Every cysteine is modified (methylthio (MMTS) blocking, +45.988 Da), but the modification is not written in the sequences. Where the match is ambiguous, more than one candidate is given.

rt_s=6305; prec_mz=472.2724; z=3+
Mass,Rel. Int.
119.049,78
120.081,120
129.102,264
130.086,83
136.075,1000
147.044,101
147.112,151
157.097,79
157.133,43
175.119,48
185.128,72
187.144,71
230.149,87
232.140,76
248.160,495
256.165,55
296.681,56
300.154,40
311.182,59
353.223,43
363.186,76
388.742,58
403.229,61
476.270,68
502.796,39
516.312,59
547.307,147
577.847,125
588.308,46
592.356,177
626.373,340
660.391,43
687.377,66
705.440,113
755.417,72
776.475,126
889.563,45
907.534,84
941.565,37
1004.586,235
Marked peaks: 129.102 [y1-H2O]; 130.086 [y1-NH3]; 136.075 [imm(Y)]; 147.112 [y1]; 157.133 [internal-LA-CO]; 185.128 [internal-LA]; 230.149 [y2-H2O]; 248.160 [y2]; 256.165 [internal-AIA]; 300.154 [internal-ALD]; 311.182 [internal-PGR]; 363.186 [y3]; 476.270 [y4]; 547.307 [y5]; 577.847 [y11++]; 592.356 [internal-PGRPLA]; 626.373 [y12++]; 660.391 [y6]; 755.417 [b7]; 941.565 [y9]
Putative peptide: YPGRPLAIALDTK
Certainty: 99%
Also possible: none
PTMs: none; Error: -1.9 ppm; Bond coverage: 9 of 12; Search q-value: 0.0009; Protein match: Pyruvate kinase 1 (CDC19, P00549); Location: 74-86; Protein's organism: Saccharomyces cerevisiae; Observed mass: 1413.795 Da; Cleavage: one end was not made by the enzyme; Residues the ladder does not order: G3-R4, P5-A7

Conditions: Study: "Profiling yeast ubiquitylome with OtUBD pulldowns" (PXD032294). The specimen is from Saccharomyces cerevisiae. The peptides result from digestion with trypsin. The mass spectrometer was Q Exactive.